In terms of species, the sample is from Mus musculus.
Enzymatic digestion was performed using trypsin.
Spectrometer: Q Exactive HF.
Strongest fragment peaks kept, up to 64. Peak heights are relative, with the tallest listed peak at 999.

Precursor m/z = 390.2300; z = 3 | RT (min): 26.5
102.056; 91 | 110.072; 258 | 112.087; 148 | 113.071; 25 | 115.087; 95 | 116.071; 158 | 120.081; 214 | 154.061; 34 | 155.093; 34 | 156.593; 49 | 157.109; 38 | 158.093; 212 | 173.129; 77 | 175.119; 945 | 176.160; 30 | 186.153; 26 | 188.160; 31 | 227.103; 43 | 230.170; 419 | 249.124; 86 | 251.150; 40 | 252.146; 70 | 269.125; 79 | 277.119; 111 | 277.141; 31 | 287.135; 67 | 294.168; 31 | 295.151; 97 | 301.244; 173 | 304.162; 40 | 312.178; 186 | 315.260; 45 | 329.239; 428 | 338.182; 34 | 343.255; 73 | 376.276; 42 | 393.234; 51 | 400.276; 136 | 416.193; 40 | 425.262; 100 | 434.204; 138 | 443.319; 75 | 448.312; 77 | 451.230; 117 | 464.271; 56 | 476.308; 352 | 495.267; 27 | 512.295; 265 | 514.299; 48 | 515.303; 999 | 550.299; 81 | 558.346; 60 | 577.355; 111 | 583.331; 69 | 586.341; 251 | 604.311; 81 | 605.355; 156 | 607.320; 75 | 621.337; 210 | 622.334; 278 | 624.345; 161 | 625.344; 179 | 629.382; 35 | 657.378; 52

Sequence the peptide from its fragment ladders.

Given a precursor m/z of 390.2300 and a charge of 3+, the neutral mass equals 1167.668 Da.

The y-ion series, read from the C-terminus, with a start of 19.018 (water plus a proton):
y1 175.119: +156.101 = R
y2 312.178: +137.059 = H
y3 425.262: +113.084 = L/I
y4 512.295: +87.033 = S
y5 583.331: +71.036 = A
Gap between the last y ion and the whole peptide (MH+): 585.34 = residues not identified by this step

b series, read from the N-terminus, beginning at a proton (1.007):
b1 343.255: +342.248 = L/I with the terminal +229.16
b2 400.276: +57.021 = G
b3 515.303: +115.027 = D
b4 586.341: +71.038 = A
b5 657.378: +71.037 = A

The matched peptide reads [+229.1629]-LGDAASLHR and has a calculated mass of 1167.656 Da. The ladders do not distinguish L from I.

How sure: very likely, 90%
Assigned peaks: 110.07 = H immonium; 112.09 = R-NH3 immonium; 156.59 = y2^2; 157.11 = y1-H2O; 158.09 = y1-NH3; 175.12 = y1; 230.17 = whole tag; 251.15 = int LH; 294.17 = y2-H2O; 295.15 = y2-NH3; 312.18 = y2; 315.26 = a1; 338.18 = int SLH; 343.26 = b1; 400.28 = b2; 425.26 = y3; 495.27 = y4-NH3; 512.30 = y4; 515.30 = b3; 558.35 = a4; 583.33 = y5; 586.34 = b4; 629.38 = a5; 657.38 = b5